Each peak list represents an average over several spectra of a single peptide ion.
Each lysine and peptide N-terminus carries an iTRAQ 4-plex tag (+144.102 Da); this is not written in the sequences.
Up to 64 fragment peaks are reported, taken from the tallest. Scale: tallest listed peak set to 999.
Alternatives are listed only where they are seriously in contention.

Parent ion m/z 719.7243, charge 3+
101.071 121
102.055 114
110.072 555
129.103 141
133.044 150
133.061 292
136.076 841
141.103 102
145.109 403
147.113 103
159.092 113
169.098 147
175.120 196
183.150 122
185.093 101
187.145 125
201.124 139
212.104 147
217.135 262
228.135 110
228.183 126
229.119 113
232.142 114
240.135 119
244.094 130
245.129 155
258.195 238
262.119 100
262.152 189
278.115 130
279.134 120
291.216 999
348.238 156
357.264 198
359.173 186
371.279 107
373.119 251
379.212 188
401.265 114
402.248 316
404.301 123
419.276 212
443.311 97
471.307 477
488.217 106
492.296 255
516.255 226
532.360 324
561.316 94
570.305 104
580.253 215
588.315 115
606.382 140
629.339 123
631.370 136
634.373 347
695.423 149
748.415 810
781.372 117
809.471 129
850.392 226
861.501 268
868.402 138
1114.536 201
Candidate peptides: {"LVNYNIPFNENYLQK": 0.99}
Modified residues: only the fixed ones; Calculated mass: 2156.1510 Da; Share of listed intensity explained: 56%; Cleavages seen: 11 of 14; Residues the ladder does not order: P7-E10
Fragment ions: 101.071 = imm(Q), 102.055 = imm(E), 136.076 = imm(Y), 145.109 = whole tag, 217.135 = internal PF-CO, 228.135 = internal NI, 244.094 = internal NE, 245.129 = internal PF, 258.195 = b1, 262.119 = internal FN, 278.115 = internal NY, 291.216 = y1, 357.264 = b2, 359.173 = internal PFN, 401.265 = y2-H2O, 402.248 = y2-NH3, 419.276 = y2, 443.311 = a3, 471.307 = b3, 488.217 = internal PFNE, 532.360 = y3, 606.382 = a4, 634.373 = b4, 695.423 = y4, 748.415 = b5, 809.471 = y5, 861.501 = b6

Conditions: The sample analysed here came from Plasmodium falciparum. Fragmentation used: HCD.